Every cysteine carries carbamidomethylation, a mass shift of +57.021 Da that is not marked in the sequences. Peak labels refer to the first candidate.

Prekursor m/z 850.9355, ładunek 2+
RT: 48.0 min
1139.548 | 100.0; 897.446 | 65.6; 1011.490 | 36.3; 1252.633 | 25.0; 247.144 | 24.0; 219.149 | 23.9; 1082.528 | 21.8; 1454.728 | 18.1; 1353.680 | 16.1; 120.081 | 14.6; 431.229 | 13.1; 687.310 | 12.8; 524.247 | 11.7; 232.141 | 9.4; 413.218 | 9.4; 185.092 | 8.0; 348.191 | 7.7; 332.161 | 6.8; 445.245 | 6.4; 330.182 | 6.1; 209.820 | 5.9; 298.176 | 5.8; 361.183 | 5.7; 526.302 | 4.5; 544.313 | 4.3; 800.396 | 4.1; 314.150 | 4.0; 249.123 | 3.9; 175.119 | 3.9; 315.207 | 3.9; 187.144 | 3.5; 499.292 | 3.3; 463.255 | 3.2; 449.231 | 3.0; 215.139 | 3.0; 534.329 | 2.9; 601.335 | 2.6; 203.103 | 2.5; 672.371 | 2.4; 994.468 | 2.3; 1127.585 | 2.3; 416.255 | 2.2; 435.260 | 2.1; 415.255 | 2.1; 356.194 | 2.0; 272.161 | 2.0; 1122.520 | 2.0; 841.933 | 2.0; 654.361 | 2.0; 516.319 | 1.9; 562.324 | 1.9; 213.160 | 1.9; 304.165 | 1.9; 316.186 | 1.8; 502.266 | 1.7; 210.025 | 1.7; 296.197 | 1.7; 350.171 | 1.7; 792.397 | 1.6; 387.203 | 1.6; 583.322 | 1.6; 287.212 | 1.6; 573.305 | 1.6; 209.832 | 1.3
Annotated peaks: 1139.548 = y10, 897.446 = y7, 1011.490 = y8, 1252.633 = y11, 247.144 = b2, 219.149 = a2, 1082.528 = y9, 1454.728 = y13, 1353.680 = y12, 120.081 = imm(F), 431.229 = b4-H2O, 687.310 = y5, 524.247 = y4, 232.141 = y2, 185.092 = internal-TT-H2O, 348.191 = b3, 332.161 = internal-FTT-H2O, 330.182 = b3-H2O, 298.176 = internal-TTL-H2O, 361.183 = y3, 544.313 = b5-H2O, 800.396 = y6, 249.123 = internal-FT, 175.119 = y1, 187.144 = internal-TL-CO, 463.255 = internal-FTTL, 215.139 = internal-TL, 534.329 = a5, 601.335 = b6-H2O, 203.103 = internal-TT, 672.371 = b7-H2O, 994.468 = y8-NH3, 356.194 = internal-LGAN, 272.161 = internal-TLG, 1122.520 = y10-NH3, 841.933 = parent-H2O++, 562.324 = b5, 316.186 = internal-TTL, 350.171 = internal-FTT, 792.397 = y14-H2O++
Peptide: VFTTLGANPIYYEGR
Posterior probability: 0.99
Formula: C79H117N19O23
Monoisotopic mass: 1699.8570 Da
Error: -0.3 ppm
Matched intensity: 88%
Bonds covered: 13 of 14
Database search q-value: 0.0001
Protein match: Heterodisulfide reductase subunit B (hdrB, Q55771)
Location: 185-199
Organism: Synechocystis sp.
Observed mass: 1699.856 Da
Order not fixed by the main ion series: V1-F2

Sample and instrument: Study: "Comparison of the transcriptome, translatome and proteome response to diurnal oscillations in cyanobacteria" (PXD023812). The sample material stems from Synechocystis sp. PCC 6803 substr. GT-I. Experimental condition: strain: PCC 6803 substrain GT-I; material: cells; medium: BG-11; setting: turbidostat photobioreactor, artificial day-night light regime, 7% CO2. For digestion, trypsin was used. Data were collected with HCD fragmentation on Q Exactive HF.